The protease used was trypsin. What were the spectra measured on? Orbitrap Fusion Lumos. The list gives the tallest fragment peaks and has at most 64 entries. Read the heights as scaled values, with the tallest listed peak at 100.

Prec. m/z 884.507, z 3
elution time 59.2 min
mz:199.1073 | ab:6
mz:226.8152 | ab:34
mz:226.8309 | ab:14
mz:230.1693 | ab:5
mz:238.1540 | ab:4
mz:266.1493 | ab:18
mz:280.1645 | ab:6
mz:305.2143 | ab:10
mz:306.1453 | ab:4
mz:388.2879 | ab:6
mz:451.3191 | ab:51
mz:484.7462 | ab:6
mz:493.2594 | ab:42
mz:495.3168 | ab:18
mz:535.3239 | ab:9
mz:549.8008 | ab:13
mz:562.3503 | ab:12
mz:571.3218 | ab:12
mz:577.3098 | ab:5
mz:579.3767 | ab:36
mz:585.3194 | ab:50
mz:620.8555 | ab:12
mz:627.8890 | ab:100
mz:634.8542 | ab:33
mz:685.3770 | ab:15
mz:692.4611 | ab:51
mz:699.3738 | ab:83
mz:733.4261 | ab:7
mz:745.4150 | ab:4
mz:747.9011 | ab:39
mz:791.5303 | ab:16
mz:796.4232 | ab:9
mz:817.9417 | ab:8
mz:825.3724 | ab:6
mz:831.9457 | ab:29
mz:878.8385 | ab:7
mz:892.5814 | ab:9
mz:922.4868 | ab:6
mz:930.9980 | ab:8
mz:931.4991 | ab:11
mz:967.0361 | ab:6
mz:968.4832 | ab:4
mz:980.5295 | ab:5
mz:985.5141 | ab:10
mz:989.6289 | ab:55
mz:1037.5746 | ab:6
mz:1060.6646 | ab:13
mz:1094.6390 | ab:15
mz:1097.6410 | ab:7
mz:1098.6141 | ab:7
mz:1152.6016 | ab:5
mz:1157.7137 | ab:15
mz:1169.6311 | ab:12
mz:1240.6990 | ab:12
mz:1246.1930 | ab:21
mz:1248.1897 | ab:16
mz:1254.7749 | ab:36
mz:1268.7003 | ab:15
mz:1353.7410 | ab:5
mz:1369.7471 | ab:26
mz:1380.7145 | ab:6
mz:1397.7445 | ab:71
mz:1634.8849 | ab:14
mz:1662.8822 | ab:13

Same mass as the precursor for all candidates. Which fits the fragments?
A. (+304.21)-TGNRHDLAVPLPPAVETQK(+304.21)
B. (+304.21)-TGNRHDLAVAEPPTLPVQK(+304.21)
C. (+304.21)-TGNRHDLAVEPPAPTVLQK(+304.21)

C, (+304.21)-TGNRHDLAVEPPAPTVLQK(+304.21).

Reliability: 99%
Identified fragments:
627.8890,y9++
699.3738,b10++
1397.7445,b10
989.6289,y6
692.4611,y3
451.3191,y1
585.3194,b8++
493.2594,b6++
747.9011,b11++
579.3767,y2
1254.7749,y9
634.8542,b9++
831.9457,b13++
1369.7471,a10
495.3168,y6++
266.1493,internal PPA
791.5303,y4
1157.7137,y8
1268.7003,b9
1634.8849,a13
549.8008,b7++
1060.6646,y7
1662.8822,b13
1240.6990,a9
1169.6311,b8
562.3503,y2-NH3
931.4991,b15++ M+1
985.5141,b6
305.2143,tag ion
796.4232,b12++
892.5814,y5
930.9980,b15++
733.4261,b4
878.8385,p-NH3+++
1380.7145,b10-NH3
922.4868,b15-NH3++
199.1073,internal PT
484.7462,b6-NH3++
1152.6016,b8-NH3
980.5295,b16++
968.4832,b6-NH3